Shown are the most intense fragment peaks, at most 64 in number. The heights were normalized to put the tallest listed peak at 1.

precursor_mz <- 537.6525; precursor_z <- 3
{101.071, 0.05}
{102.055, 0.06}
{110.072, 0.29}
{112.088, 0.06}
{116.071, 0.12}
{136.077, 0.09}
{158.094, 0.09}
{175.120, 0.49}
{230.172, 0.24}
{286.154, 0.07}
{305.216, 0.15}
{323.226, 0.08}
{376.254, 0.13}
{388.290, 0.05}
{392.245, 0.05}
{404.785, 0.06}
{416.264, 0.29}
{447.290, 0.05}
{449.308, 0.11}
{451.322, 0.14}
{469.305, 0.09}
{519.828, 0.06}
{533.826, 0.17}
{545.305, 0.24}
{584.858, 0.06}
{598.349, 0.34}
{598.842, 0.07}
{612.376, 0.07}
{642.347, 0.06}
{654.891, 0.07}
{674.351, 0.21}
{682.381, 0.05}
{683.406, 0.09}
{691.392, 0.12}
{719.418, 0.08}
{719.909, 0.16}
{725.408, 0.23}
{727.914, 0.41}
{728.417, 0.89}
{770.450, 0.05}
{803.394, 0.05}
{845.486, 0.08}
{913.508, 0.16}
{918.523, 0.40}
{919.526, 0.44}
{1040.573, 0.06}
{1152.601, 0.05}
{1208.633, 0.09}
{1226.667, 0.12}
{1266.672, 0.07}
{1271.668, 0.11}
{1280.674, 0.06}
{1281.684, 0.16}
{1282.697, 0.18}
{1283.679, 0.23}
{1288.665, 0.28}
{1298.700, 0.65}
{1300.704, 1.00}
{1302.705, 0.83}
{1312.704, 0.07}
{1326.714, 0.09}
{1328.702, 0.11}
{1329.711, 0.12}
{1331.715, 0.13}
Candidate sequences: {"[TMTpro]-AK[TMTpro]EEELQR": "99%"}
Calculated monoisotopic mass: 1609.9285 Da; Mass error: +4.5 ppm; Matched intensity: 23%; Bond coverage: 7 of 7; Organism: Mus musculus
Peaks accounted for: 101.071 is imm Q | 102.055 is imm E | 112.088 is imm R-17 | 158.094 is y1-17 | 175.120 is y1 | 286.154 is y2-17 | 305.216 is whole tag | 376.254 is b1 | 404.785 is b2^2+ | 416.264 is y3 | 469.305 is b3^2+ | 533.826 is b4^2+ | 545.305 is y4 | 598.349 is b5^2+ | 654.891 is b6^2+ | 674.351 is y5 | 803.394 is y6

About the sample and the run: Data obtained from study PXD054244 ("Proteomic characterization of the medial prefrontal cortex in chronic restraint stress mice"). Sample organism: Mus musculus. Sample details: material: medial prefrontal cortex. Proteolytic enzyme: trypsin. MS instrument: Orbitrap Fusion Lumos.